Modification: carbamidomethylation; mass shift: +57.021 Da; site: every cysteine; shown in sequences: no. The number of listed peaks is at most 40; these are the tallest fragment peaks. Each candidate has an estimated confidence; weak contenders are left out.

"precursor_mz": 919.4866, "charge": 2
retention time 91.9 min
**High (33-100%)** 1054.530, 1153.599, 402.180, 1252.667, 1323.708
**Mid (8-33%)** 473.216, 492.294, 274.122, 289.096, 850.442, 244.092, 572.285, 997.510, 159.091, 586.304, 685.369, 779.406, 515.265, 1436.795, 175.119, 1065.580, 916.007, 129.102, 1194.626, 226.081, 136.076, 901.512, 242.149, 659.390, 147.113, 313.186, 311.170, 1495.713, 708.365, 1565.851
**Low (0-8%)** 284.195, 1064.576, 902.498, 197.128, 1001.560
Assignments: y1 175.119 | int(QL) 242.149 | b2 274.122 | int(LAV) 284.195 | int(CQ) 289.096 | int(QLA) 313.186 | b3 402.180 | int(CQLA) 473.216 | y4 492.294 | b4 515.265 | b5 586.304 | b6 685.369 | y6 708.365 | y7 779.406 | y8 850.442 | y9 997.510 | y10 1054.530 | y11 1153.599 | y12 1252.667 | y13 1323.708 | y14 1436.795
Possible sequences:
1. ICQLAVVGFAATDLGFR (very strong, 99%)
Mods: only the fixed ones | Calculated mass: 1836.9556 Da | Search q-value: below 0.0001 | From protein: Light harvesting complex protein (LHCP34, D7FWB9) | Protein positions: 87-103 | Protein's organism: Ectocarpus siliculosus | Observed mass: 1836.959 Da

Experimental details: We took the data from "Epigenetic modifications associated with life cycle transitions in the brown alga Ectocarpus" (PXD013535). Taxon: Ectocarpus siliculosus. Conditions of this sample: strain: Ec32; material: histones from isolated nuclei; extract: acid-extracted histones, SDS-PAGE gel band, protease digest. Digestion enzyme: trypsin. Fragmentation by HCD; spectra measured on Q Exactive HF-X.